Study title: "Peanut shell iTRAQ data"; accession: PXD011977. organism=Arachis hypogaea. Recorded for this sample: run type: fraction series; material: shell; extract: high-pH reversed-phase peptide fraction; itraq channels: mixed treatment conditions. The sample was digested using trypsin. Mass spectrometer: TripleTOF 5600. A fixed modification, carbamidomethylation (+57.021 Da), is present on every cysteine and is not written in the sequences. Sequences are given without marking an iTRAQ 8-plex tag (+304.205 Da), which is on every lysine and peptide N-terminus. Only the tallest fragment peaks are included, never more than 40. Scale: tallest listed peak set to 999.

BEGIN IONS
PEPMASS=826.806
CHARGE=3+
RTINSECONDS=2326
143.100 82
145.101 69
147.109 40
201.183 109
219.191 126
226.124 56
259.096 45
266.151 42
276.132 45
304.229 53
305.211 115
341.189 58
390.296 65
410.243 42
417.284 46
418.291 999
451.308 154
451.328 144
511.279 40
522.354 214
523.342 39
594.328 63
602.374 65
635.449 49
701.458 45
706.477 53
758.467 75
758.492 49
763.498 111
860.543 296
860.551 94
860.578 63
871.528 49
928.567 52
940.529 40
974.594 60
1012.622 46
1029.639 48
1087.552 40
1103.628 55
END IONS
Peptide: IPSVGLGTFQAENPGALAK (prob. 0.99)
Molecular formula: C98[13C]14H184N28[15N]2O32
Matched intensity: 54%
Bond coverage: 13 of 18
Neutral mass: 2477.396 Da
Residues the ladder does not order: P2-S3, L6-G7, F9-A11, A18-K19
Annotated peaks: {"305.21": "whole tag", "390.30": "a1", "410.24": "int PGALA", "418.29": "b1", "522.35": "y2", "602.37": "b3", "635.45": "y3", "701.46": "b4", "706.48": "y4", "758.47": "b5", "763.50": "y5", "860.55": "y6", "928.57": "b7", "974.59": "y7", "1029.64": "b8", "1103.63": "y8"}